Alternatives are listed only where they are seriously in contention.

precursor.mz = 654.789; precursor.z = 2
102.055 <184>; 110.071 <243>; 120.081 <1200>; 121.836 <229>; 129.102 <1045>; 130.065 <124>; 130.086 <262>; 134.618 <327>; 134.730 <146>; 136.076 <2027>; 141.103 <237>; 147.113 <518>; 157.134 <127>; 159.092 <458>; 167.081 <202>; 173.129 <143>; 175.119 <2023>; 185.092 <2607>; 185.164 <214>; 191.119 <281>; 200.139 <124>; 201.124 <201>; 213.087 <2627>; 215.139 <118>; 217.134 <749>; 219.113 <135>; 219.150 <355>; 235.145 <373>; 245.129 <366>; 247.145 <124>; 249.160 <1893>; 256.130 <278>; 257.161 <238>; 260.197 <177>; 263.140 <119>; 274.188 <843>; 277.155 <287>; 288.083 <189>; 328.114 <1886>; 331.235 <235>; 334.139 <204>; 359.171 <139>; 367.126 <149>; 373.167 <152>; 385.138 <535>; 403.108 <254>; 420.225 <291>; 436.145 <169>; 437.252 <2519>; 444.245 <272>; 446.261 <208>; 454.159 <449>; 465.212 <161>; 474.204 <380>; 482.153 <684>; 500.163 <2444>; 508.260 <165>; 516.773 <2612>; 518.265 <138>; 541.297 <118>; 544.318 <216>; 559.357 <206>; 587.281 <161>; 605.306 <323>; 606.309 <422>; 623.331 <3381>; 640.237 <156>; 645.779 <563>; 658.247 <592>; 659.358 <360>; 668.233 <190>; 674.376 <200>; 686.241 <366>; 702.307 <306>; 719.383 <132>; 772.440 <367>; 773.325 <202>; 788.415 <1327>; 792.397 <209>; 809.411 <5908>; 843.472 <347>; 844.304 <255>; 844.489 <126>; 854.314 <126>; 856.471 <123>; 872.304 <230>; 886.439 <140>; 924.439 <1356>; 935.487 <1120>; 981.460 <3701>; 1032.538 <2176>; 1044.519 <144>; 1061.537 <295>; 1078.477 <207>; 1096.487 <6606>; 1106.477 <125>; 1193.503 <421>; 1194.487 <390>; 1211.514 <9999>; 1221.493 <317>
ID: PDDGDWWYVR
Assignment confidence: 0.99
Mods: none
Chemical formula: C61H77N15O18
Bonds covered: 9 of 9
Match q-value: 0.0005
Precursor neutral mass: 1307.563 Da
Order taken from the database: none
Peaks accounted for: 136.076 [imm(Y)], 159.092 [imm(W)], 175.119 [y1], 185.092 [a2], 213.087 [b2], 235.145 [YV-CO internal], 257.161 [y2-NH3], 263.140 [YV internal], 274.188 [y2], 288.083 [DDG internal], 328.114 [b3], 367.126 [b4-H2O], 373.167 [WW internal], 385.138 [b4], 403.108 [DDGD internal], 420.225 [y3-NH3], 437.252 [y3], 482.153 [b5-H2O], 500.163 [b5], 606.309 [y4-NH3], 623.331 [y4], 645.779 [p-H2O^2+], 658.247 [a6], 668.233 [b6-H2O], 686.241 [b6], 809.411 [y5], 854.314 [b7-H2O], 924.439 [y6], 981.460 [y7], 1078.477 [y8-H2O], 1096.487 [y8], 1193.503 [y9-H2O], 1194.487 [y9-NH3], 1211.514 [y9]

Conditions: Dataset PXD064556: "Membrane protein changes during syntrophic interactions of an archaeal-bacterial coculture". Species listed for the study: Nitratidesulfovibrio vulgaris str. Hildenborough and Methanococcus maripaludis S2. Conditions of this sample: treatment: monoculture; material: whole cells; medium: CCMA medium, anaerobic, 37 °C; time: stationary phase. Digestion: trypsin. Data were collected with HCD fragmentation on Orbitrap Exploris 480.